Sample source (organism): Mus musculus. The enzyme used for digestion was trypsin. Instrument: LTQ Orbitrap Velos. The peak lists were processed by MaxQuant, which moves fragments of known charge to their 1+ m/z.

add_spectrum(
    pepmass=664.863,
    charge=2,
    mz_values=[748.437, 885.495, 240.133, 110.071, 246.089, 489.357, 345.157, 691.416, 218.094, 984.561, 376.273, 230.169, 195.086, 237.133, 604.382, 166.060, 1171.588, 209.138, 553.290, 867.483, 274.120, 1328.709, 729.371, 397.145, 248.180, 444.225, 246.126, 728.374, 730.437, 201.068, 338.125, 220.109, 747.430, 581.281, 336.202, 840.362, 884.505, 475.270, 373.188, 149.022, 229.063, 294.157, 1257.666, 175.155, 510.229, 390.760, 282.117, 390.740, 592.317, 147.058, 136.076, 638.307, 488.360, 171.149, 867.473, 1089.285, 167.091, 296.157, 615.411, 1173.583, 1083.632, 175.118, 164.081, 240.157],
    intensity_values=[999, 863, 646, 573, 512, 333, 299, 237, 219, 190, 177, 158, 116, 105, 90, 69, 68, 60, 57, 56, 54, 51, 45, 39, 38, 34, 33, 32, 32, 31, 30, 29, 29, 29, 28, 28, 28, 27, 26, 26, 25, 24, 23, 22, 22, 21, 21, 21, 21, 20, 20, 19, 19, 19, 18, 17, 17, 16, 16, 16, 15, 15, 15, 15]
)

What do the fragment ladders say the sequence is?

The precursor sits at m/z 664.863 with charge 2+, so the neutral mass is 1327.711 Da.

Stepping through the y ions from the C-terminus, beginning from water plus a proton (19.018):
y1 376.273: +357.255 = K(+229.16)
y2 489.357: +113.084 = L/I
y3 604.382: +115.025 = D
y4 691.416: +87.034 = S
y5 748.437: +57.021 = G
y6 885.495: +137.058 = H
y7 984.561: +99.066 = V
y8 1083.632: +99.071 = V
y9 1257.666: +174.034 = C(+71.04)
How far from the last y ion to MH+? 71.05 = A

The b ions, taken from the N-terminus, build up from a proton (1.007):
b2 246.089: +245.082 = a gap consistent with A + C(+71.04), or M + N
b3 345.157: +99.068 = V
b4 444.225: +99.068 = V
b5 581.281: +137.056 = H
b6 638.307: +57.026 = G
b8 840.362: +202.055 = a gap consistent with D + S
The whole peptide (MH+ - H2O) lies 470.35 above the last b ion, matching a gap consistent with K(+229.16) + L/I

The peptide assignment is AC[Propionamide]VVHGSDLK[TMT6plex], for which the calculated mass is 1327.712 Da. Note that the steps do not separate L from I.

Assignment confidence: almost certain
Fragment annotation: [(110.071, "H immonium"), (167.091, "int HG-28"), (195.086, "int HG"), (209.138, "int VH-28"), (218.094, "a2"), (230.169, "whole tag"), (237.133, "int VH"), (246.089, "b2"), (246.126, "int C[Propionamide]V-28"), (274.120, "int C[Propionamide]V"), (282.117, "int HGS"), (294.157, "int VHG"), (336.202, "int VVH"), (345.157, "b3"), (373.188, "int C[Propionamide]VV"), (376.273, "y1"), (397.145, "int HGSD"), (444.225, "b4"), (489.357, "y2"), (553.290, "a5"), (581.281, "b5"), (604.382, "y3"), (638.307, "b6"), (691.416, "y4"), (748.437, "y5"), (840.362, "b8"), (867.483, "y6-18"), (885.495, "y6"), (984.561, "y7"), (1083.632, "y8"), (1257.666, "y9"), (1328.709, "prec")]